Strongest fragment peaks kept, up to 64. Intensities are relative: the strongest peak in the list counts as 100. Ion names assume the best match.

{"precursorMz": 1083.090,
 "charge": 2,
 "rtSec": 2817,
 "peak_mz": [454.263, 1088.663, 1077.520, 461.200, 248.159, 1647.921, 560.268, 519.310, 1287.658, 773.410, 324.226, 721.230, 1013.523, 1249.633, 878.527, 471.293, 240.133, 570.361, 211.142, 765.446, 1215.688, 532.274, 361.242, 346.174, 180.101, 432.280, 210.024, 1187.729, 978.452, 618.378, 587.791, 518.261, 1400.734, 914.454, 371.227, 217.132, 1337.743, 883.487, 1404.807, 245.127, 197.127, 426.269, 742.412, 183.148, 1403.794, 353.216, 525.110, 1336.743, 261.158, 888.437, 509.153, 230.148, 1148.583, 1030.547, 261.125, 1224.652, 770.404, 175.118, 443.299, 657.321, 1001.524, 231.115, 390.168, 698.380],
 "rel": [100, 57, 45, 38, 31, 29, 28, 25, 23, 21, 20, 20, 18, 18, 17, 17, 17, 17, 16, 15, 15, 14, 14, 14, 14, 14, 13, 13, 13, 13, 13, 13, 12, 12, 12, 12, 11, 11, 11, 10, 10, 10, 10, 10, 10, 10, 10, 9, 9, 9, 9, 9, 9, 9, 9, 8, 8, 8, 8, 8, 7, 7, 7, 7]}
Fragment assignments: [(248.159, "y2 +TK"), (361.242, "y3 +L"), (432.280, "y4 +A"), (519.310, "y5 +S"), (618.378, "y6 +V"), (765.446, "y7 +F"), (878.527, "y8 +L"), (1088.663, "y10 +PI"), (1187.729, "y11 +V"), (1403.794, "y13 +TD"), (1647.921, "y15 +PF"), (371.227, "b3 +KEL"), (518.261, "b4 +M[+15.9949]"), (978.452, "b8"), (1077.520, "b9 +V"), (587.791, "b10²⁺ +P"), (1287.658, "b11 +I"), (1400.734, "b12 +L"), (240.133, "b2-H2O"), (353.216, "b3-H2O"), (454.263, "b4-CH4SO"), (698.380, "b6-CH4SO"), (914.454, "b8-CH4SO"), (1013.523, "b9-CH4SO"), (1336.743, "b12-CH4SO"), (1001.524, "b18-NH3²⁺"), (230.148, "a2"), (324.226, "int PIL"), (346.174, "int PFT"), (390.168, "int ELM[+15.9949]"), (461.200, "int PFTD"), (471.293, "int PILF"), (560.268, "int PFTDV"), (570.361, "int PILFV"), (657.321, "int PFTDVP"), (1337.743, "b12-CH4SO iso1"), (1404.807, "y13 iso1")]
First choice: KELM[+15.9949]PFTDVPILFVSALTK
Confidence: firm, 99%
Could also be: none close
Elemental formula: C102H165N21O28S; Intensity explained: 70%; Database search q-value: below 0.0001; Observed mass: 2164.165 Da; Residues whose order the peaks leave open: K1-L3, P5-F6, T7-D8, T18-K19

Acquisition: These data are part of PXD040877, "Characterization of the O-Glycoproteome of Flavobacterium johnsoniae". Sample origin: Flavobacterium johnsoniae UW101. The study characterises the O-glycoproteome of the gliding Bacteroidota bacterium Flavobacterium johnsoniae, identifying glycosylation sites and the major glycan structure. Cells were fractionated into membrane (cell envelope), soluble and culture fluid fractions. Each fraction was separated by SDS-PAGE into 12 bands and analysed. Sample conditions: strain: UW101; material: soluble fraction; extract: SDS-PAGE gel bands, trypsin digest. The digest was prepared with trypsin. MS used: Orbitrap Fusion Lumos.